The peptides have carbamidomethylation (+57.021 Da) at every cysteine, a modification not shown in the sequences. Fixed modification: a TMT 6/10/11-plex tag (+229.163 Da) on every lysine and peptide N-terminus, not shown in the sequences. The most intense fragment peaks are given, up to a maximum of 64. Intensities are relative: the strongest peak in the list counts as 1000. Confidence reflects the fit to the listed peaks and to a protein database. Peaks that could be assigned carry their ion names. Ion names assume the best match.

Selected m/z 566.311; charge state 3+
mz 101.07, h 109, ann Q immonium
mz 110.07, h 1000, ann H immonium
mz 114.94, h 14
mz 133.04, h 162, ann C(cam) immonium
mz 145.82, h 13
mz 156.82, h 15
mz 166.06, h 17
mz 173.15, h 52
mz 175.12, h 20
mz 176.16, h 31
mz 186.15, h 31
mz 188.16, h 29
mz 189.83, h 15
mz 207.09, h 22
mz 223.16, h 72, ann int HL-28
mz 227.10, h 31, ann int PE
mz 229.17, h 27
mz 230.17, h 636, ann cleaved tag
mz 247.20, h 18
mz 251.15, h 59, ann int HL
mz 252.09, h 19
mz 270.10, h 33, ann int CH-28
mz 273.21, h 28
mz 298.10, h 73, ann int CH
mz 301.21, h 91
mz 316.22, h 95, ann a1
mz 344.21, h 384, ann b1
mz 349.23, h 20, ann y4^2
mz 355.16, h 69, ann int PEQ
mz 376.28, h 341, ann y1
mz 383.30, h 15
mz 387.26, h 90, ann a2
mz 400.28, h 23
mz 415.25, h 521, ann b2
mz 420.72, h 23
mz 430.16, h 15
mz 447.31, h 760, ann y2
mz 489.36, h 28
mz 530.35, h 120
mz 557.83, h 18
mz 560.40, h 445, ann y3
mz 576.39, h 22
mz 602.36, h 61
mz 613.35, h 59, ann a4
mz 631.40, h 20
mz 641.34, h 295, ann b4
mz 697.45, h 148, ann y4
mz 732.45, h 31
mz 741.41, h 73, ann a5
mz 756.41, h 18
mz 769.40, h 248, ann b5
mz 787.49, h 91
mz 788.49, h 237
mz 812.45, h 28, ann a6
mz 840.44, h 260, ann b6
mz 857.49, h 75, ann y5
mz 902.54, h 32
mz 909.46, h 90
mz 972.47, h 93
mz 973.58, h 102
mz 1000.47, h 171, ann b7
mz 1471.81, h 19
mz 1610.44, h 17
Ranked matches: {"NAPEQACHLAK": "firm"}
Calculated monoisotopic mass: 1695.9132 Da | Share of listed intensity explained: 80% | Bond coverage: 9 of 10 | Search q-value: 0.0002 | Species: Homo sapiens | Specificity: one end was not made by the enzyme | Residues whose order the peaks leave open: P3-E4

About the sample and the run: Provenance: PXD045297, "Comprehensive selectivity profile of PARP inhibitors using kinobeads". Organism of origin: Homo sapiens. Kinobeads competition pull-down with PARP inhibitors (olaparib, talazoparib, niraparib) in a lysate mix of human cell lines and placenta, in a 9-point dose-response with TMT quantification. The aim is to find kinase off-targets of each inhibitor. Conditions of this sample: material: lysate mix of HEK293, K-562, HepG2 cells and placenta; method: kinobeads pull-down, TMT labelled. Digestion enzyme: trypsin.